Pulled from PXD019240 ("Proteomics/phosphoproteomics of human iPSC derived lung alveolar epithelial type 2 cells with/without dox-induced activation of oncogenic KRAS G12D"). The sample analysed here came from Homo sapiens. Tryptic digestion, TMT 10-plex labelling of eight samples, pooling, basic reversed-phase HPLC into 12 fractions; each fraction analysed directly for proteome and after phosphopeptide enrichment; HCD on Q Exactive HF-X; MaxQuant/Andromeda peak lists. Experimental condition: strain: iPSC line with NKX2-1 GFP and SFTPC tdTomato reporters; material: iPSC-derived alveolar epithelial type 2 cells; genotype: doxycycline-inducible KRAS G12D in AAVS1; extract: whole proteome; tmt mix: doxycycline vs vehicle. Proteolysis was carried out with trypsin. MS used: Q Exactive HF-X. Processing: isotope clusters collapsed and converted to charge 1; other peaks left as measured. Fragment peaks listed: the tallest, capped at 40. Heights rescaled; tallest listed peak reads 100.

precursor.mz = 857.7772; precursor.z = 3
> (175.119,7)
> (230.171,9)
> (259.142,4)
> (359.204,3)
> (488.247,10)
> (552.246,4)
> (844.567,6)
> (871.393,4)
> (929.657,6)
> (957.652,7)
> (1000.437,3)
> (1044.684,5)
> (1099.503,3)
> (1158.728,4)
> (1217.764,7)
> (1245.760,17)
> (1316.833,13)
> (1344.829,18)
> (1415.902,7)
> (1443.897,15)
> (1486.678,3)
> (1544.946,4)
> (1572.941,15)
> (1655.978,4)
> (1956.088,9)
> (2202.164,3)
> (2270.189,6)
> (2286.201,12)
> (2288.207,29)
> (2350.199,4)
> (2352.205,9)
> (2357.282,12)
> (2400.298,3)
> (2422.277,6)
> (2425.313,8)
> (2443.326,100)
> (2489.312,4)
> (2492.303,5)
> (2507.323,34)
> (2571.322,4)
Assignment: [Acetyl]-SK[TMT6plex]K[TMT6plex]ISGGSVVEM[Oxidation]QGDEM[Oxidation]TR
Estimated confidence: 99%
Monoisotopic mass: 2570.3086 Da; Error: +0.5 ppm; Share of listed intensity explained: 41%; Bond coverage: 10 of 18; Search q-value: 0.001; Source protein: Isocitrate dehydrogenase [NADP] cytoplasmic (IDH1, O75874); Residues: 2-20; Organism: Homo sapiens; Measured neutral mass: 2570.310 Da; Order taken from the database: S1-K3, M12-D15, E16-T18
Matched peaks: 175.119: y1 | 230.171: tag ion | 259.142: y2-NH3 | 359.204: y3-CH4SO | 488.247: y4-CH4SO | 552.246: y4 | 844.567: b3 | 929.657: a4 | 957.652: b4 | 1044.684: b5 | 1158.728: b7 | 1217.764: a8 | 1245.760: b8 | 1316.833: a9 | 1344.829: b9 | 1415.902: a10 | 1443.897: b10 | 1544.946: a11 | 1572.941: b11 | 1655.978: b12-CH4SO | 1956.088: b15-CH4SO | 2571.322: precursor